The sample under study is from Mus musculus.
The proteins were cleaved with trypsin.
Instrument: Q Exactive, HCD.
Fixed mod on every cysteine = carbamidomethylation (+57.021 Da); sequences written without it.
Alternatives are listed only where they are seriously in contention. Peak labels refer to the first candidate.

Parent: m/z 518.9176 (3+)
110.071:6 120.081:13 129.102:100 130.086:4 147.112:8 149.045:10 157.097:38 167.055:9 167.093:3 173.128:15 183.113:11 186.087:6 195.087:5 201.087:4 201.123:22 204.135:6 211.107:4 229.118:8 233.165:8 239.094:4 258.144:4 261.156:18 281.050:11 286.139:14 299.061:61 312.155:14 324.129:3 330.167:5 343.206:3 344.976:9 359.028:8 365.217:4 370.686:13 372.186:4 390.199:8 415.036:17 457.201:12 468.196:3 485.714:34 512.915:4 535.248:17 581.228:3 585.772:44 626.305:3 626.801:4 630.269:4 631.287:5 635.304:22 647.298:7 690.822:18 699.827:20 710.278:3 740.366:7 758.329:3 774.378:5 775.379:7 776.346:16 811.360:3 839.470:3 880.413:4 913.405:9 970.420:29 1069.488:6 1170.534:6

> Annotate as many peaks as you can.
147.11 -> y(1), 204.14 -> y(2), 261.16 -> y(3), 390.20 -> y(4), 647.30 -> y(6), 776.35 -> y(7), 913.41 -> y(8), 457.20 -> y(8)^2, 970.42 -> y(9), 485.71 -> y(9)^2, 1069.49 -> y(10), 535.25 -> y(10)^2, 1170.53 -> y(11), 585.77 -> y(11)^2, 635.30 -> y(12)^2, 699.83 -> y(13)^2, 157.10 -> b(2), 286.14 -> b(3), 130.09 -> y(1)-17, 372.19 -> y(4)-18, 630.27 -> y(6)-17, 758.33 -> y(7)-18, 626.31 -> y(12)-18^2, 690.82 -> y(13)-18^2, 129.10 -> a(2), 258.14 -> a(3), 512.92 -> parent-18^3, 167.09 -> GH-28 internal, 173.13 -> VT-28 internal, 183.11 -> VT-18 internal, 195.09 -> GH internal, 201.12 -> VT internal, 211.11 -> VE-18 internal, 229.12 -> VE internal, 312.16 -> EVT-18 internal, 324.13 -> GHE internal, 330.17 -> EVT internal, 110.07 -> imm H, 626.80 -> y(12)-18^2 iso1

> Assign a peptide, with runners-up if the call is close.
GVEVTVGHEQEEGGK 99%

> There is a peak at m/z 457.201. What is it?
The peak at m/z 457.201 belongs to y(8)^2, i.e. the last 8 residues (HEQEEGGK), charge 2+.

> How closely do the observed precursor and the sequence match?
That is an error of -0.8 ppm, since the calculated m/z is 518.9180.